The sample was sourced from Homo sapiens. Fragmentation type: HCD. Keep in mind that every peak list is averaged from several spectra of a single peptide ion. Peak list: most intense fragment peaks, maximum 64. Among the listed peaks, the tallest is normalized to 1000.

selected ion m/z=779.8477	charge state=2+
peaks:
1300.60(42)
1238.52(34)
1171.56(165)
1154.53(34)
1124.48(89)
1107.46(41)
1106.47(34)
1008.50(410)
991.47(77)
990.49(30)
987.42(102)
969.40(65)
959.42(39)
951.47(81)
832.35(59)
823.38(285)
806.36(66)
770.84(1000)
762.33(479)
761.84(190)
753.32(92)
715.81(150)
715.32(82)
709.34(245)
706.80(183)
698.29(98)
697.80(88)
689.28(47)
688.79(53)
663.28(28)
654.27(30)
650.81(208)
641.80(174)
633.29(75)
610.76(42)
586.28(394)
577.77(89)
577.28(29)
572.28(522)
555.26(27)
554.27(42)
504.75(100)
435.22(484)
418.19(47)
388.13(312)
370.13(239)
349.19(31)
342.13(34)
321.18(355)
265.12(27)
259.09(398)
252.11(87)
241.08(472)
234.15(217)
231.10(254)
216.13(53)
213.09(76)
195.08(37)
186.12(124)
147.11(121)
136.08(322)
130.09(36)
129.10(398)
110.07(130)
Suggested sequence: EEEYGKNHHNSSK
Reliability: firm, 99%
Mods: none
Matched intensity: 88%
Cleavages seen: 12 of 12
Protein: Filaggrin (FLG, P20930)
Identified fragments: y1 147.11 | y2 234.15 | y3 321.18 | y4 435.22 | y5 572.28 | y6 709.34 | y7 823.38 | y8 951.47 | y9 1008.50 | y9^2+ 504.75 | y10 1171.56 | y10^2+ 586.28 | y11 1300.60 | y11^2+ 650.81 | y12^2+ 715.32 | b2 259.09 | b3 388.13 | b8 987.42 | b9 1124.48 | b10 1238.52 | b11^2+ 663.28 | b12^2+ 706.80 | y1-18 129.10 | y1-17 130.09 | y2-18 216.13 | y4-17 418.19 | y5-18 554.27 | y5-17 555.26 | y7-17 806.36 | y9-18 990.49 | y9-17 991.47 | y10-17 1154.53 | y10-18^2+ 577.28 | y10-17^2+ 577.77 | y11-18^2+ 641.80 | b2-18 241.08 | b3-18 370.13 | b7-18 832.35 | b8-18 969.40 | b9-18 1106.47 | b10-18^2+ 610.76 | b11-18^2+ 654.27 | b12-18^2+ 697.80 | a2 231.10 | a8 959.42 | parent-18^2+ 770.84 | internal GK 186.12 | internal NH 252.11 | internal YGK 349.19 | Imm-H 110.07 | Imm-Y 136.08 | b12-18^2+ 13C 698.29 | b9-18 13C 1107.46